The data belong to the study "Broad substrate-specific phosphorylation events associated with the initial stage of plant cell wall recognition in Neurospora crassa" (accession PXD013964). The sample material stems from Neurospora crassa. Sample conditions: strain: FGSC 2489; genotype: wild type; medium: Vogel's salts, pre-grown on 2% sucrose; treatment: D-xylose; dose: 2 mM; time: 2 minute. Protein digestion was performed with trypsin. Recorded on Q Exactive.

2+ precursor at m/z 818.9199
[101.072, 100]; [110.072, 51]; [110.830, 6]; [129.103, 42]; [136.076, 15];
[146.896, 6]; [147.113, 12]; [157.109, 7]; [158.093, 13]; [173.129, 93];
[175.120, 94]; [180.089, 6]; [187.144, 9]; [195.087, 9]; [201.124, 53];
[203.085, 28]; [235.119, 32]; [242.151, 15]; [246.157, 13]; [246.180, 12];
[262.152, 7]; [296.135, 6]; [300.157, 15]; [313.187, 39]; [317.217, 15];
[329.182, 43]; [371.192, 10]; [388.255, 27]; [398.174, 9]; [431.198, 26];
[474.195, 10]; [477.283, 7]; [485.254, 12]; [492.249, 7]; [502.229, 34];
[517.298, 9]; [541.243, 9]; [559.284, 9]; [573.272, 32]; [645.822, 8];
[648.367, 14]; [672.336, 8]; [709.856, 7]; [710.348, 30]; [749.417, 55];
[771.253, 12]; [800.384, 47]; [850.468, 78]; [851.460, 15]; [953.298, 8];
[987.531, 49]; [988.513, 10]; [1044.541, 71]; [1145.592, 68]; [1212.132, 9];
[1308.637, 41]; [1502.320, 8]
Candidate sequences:
1) SLQYTGHTTTTTVAR 0.99
Modifications: none
Explained intensity: 64%
Protein match: WD repeat containing protein 2 (NCU03944, Q7RZB7)
Position in protein: 51-65
Species: Neurospora crassa
Precursor neutral mass: 1635.825 Da
Order taken from the database: S1-L2, T10-V13
Assigned peaks: 175.120 (y(1)) | 246.157 (y(2)) | 648.367 (y(6)) | 749.417 (y(7)) | 850.468 (y(8)) | 987.531 (y(9)) | 1044.541 (y(10)) | 1145.592 (y(11)) | 1308.637 (y(12)) | 201.124 (b(2)) | 329.182 (b(3)) | 492.249 (b(4)) | 157.109 (y(1)-H2O) | 158.093 (y(1)-NH3) | 485.254 (y(9)-H2O^2) | 645.822 (y(12)-H2O^2) | 709.856 (y(13)-H2O^2) | 710.348 (y(13)-NH3^2) | 173.129 (a(2)) | 195.087 (internal GH) | 242.151 (internal LQ) | 296.135 (internal TGH) | 101.072 (imm(Q)) | 110.072 (imm(H)) | 136.076 (imm(Y))